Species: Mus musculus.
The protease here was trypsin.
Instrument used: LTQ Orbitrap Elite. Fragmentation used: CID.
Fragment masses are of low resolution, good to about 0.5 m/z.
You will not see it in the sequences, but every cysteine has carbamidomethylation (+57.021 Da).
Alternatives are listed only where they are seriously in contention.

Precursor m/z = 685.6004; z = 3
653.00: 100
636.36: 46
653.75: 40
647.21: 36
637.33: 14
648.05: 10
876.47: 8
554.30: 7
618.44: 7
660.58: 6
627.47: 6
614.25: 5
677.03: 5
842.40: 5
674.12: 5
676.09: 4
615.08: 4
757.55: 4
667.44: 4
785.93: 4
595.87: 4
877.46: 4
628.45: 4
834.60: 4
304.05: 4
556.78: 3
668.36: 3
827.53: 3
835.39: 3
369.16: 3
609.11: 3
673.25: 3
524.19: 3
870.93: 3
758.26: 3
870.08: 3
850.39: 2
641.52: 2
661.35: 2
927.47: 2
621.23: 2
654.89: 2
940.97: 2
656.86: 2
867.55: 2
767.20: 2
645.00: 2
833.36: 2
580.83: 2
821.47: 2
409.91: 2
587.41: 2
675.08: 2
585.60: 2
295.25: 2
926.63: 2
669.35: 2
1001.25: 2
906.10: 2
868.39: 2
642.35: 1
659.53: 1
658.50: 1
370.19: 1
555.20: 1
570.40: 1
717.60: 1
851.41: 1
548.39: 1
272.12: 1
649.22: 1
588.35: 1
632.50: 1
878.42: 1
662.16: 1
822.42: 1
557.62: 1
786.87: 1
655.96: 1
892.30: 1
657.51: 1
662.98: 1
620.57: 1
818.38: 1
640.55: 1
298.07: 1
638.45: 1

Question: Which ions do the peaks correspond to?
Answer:
304.05,y2 +ER
554.30,y8^2
647.21,y15^3
524.19,b5
767.20,b7 +QD
876.47,b14^2
940.97,b15^2 +E
595.87,y9-98^2
785.93,y12-98^2
369.16,b4-18
850.39,b8-98
627.47,b11-98^2
827.53,b14-98^2
653.00,precursor-98^3
851.41,b8-98 isotope

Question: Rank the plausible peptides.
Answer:
1) DSLAHQDT(+79.97)CENDREER (99%)

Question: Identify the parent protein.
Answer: Ankyrin-2 (Ank2, Q8C8R3), residues 2770 to 2785.

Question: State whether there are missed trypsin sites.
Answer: 1 altogether: after R13.